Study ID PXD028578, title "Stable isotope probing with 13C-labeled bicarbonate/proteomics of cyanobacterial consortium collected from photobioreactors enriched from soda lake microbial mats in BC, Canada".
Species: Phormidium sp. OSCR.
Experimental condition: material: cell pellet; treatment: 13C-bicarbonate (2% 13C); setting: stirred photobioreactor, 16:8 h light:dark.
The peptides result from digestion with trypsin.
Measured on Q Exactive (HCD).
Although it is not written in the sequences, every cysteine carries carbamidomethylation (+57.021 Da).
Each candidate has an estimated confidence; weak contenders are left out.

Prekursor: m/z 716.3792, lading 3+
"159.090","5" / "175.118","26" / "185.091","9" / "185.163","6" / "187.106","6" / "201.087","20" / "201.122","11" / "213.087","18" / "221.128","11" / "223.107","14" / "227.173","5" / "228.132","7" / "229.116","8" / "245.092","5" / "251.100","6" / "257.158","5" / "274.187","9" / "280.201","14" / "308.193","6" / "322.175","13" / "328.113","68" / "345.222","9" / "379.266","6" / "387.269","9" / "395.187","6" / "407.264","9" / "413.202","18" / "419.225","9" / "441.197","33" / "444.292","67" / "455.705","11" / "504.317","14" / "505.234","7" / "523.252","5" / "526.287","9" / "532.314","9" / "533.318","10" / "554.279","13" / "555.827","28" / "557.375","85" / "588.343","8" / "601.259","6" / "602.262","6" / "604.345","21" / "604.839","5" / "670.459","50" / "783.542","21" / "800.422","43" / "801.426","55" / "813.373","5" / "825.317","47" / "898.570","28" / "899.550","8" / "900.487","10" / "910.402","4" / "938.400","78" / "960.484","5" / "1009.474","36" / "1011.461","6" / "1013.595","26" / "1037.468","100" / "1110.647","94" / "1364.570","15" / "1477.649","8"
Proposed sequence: SYMDRGDLVPDDLILGLVR - 0.99
Error: +3.0 ppm; Share of listed intensity explained: 70%; Bond coverage: 13 of 18; Observed mass: 2146.116 Da; Peptide ends: one end was not made by the enzyme
Labelled peaks: 1037.468 = b_9, 1110.647 = y_10, 557.375 = y_5, 938.400 = b_8, 328.113 = int. PDD, 444.292 = y_4, 670.459 = y_6, 825.317 = b_7, 1009.474 = a_9, 441.197 = int. PDDL, 898.570 = y_8, 555.827 = y_10++, 1013.595 = y_9, 175.118 = y_1, 783.542 = y_7, 213.087 = int. PD, 1364.570 = b_12, 223.107 = a_2, 554.279 = int. PDDLI, 201.122 = int. DL-CO, 185.091 = int. PD-CO, 274.187 = y_2, 387.269 = y_3, 1477.649 = b_13, 229.116 = int. DL, 251.100 = b_2, 257.158 = y_2-NH3, 227.173 = int. LI, 910.402 = a_8